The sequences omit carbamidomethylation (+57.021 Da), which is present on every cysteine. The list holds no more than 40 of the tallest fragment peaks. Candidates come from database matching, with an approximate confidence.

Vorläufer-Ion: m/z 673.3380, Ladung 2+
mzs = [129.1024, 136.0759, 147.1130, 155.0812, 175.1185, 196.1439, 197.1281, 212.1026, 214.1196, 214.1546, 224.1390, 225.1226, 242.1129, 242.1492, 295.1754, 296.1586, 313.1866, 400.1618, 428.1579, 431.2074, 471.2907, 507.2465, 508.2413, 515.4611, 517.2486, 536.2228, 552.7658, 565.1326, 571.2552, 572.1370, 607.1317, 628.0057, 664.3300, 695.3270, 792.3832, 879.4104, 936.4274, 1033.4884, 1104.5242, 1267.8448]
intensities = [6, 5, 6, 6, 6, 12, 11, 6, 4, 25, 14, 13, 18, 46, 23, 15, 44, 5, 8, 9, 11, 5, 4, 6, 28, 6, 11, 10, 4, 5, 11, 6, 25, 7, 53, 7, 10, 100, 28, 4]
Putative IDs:
1. QLAPGSPSTSASSR 0.99
Elemental formula: C54H92N18O22 | Mass error: -1.4 ppm | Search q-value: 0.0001 | Source protein: Zinc finger protein 296 (Znf296, E9Q6W4) | Protein positions: 264-277 | Species: Mus musculus | Stretches of unproven order: Q1-L2, S8-T9, S10-S13
Marked peaks: y1+ at 175.1185, y5+ at 507.2465, y7+ at 695.3270, y8+ at 792.3832, y9+ at 879.4104, y10+ at 936.4274, y11+ at 1033.4884, y11++ at 517.2486, y12+ at 1104.5242, y12++ at 552.7658, b2+ at 242.1492, b3+ at 313.1866, y9-H2O++ at 431.2074, y11-H2O++ at 508.2413, b2-H2O+ at 224.1390, b2-NH3+ at 225.1226, b3-H2O+ at 295.1754, b3-NH3+ at 296.1586, a2+ at 214.1546, parent-H2O++ at 664.3300, int PG at 155.0812, int PGS at 242.1129

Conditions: Sample: Mus musculus. Conditions of this sample: strain: E14 mouse embryonic stem cells; material: cell lysate; genotype: stable expression of human PADI4; extract: cyclic peptide pull-down. Cleaved with trypsin. Fragmentation was carried out by HCD, with Q Exactive as the instrument.